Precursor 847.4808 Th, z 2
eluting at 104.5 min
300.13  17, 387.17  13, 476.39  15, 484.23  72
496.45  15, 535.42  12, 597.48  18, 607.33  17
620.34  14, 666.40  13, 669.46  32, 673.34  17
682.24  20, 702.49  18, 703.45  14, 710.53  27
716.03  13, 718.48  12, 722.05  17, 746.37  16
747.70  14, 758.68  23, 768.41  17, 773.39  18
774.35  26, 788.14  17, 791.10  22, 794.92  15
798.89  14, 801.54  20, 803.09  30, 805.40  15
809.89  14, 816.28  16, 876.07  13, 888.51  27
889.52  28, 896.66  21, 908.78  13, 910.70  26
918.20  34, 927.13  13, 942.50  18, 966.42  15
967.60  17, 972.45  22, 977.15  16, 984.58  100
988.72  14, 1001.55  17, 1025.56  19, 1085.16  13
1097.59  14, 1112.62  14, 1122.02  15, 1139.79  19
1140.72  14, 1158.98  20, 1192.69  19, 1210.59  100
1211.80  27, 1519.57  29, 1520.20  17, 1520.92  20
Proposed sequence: ADLLALLGEENAPVLR (very strong)
Modifications: none
Elemental formula: C75H128N20O24
Precursor mass error: +3.5 ppm
Bond coverage: 8 of 15
Residues the ladder does not order: A1-L3, L4-A5, G8-E9, A12-P13, V14-R16
Interpreted peaks: 387.17 = y3+ +VLR, 669.46 = y6+ +NAP, 984.58 = y9+ +GEE, 1097.59 = y10+ +L, 1210.59 = y11+ +L, 300.13 = b3+ +ADL, 597.48 = b6+ +LAL, 710.53 = b7+ +L, 896.66 = b9+ +GE, 1025.56 = b10+ +E, 1139.79 = b11+ +N, 966.42 = y9-H2O+, 803.09 = y15-H2O++, 484.23 = b5+ or y4+, 1192.69 = b12-H2O+ or y11-H2O+, 1140.72 = b11+ isotope

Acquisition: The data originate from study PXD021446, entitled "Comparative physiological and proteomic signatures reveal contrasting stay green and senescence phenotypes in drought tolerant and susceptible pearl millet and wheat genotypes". The study covers Triticum aestivum and [Pennisetum] glaucum subsp. monodii. Sample conditions: extract: total protein, SDS-PAGE pre-fractionated, in-gel tryptic digest. The protein sample was treated with trypsin for digestion. Fragment spectra were generated by CID and measured on LTQ Orbitrap Elite. Fragment m/z values are accurate only to about 0.5.